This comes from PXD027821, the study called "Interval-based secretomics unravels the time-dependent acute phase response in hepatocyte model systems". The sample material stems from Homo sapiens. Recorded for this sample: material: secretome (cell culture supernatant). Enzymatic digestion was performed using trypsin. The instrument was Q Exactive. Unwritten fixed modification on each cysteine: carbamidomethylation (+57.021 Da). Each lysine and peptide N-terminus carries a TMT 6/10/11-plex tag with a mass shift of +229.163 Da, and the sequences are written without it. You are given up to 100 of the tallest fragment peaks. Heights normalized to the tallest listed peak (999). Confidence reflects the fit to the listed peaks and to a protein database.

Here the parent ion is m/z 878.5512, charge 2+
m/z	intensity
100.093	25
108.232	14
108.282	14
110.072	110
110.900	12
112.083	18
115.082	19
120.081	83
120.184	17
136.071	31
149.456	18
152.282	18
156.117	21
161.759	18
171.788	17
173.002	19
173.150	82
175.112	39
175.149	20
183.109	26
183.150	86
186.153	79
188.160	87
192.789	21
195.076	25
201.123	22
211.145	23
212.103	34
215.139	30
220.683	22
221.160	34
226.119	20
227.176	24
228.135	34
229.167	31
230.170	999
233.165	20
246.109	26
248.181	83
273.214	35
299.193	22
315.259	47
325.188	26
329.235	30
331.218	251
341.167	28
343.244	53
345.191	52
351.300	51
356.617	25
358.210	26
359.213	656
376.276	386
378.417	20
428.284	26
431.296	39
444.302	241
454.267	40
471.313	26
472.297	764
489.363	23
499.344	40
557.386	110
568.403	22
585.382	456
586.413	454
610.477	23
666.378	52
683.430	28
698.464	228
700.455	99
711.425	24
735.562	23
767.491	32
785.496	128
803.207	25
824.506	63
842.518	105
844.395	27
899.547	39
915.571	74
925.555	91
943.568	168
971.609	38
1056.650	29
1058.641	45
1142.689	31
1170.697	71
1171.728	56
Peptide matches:
1. ELILSGTLNPIK (high)
Calculated monoisotopic mass: 1755.0912 Da | Precursor error: -1.9 ppm | Backbone bonds with an ion: 11 of 11 | From protein: Protein prenyltransferase alpha subunit repeat-containing protein 1 (PTAR1, Q7Z6K3) | Protein positions: 110-121
Assigned peaks: 376.276 y1, 489.363 y2, 586.413 y3, 700.455 y4, 971.609 y7, 1058.641 y8, 1171.728 y9, 359.213 b1, 472.297 b2, 585.382 b3, 698.464 b4, 785.496 b5, 842.518 b6, 943.568 b7, 1056.650 b8, 1170.697 b9, 568.403 y3-H2O, 683.430 y4-NH3, 767.491 b5-H2O, 824.506 b6-H2O, 925.555 b7-H2O, 331.218 a1, 444.302 a2, 557.386 a3, 915.571 a7, 183.150 int(PI-CO), 201.123 int(LS), 211.145 int(PI), 212.103 int(NP), 215.139 int(TL), 227.176 int(LI), 228.135 int(LN), 246.109 int(SGT), 325.188 int(LNP), 230.170 tag ion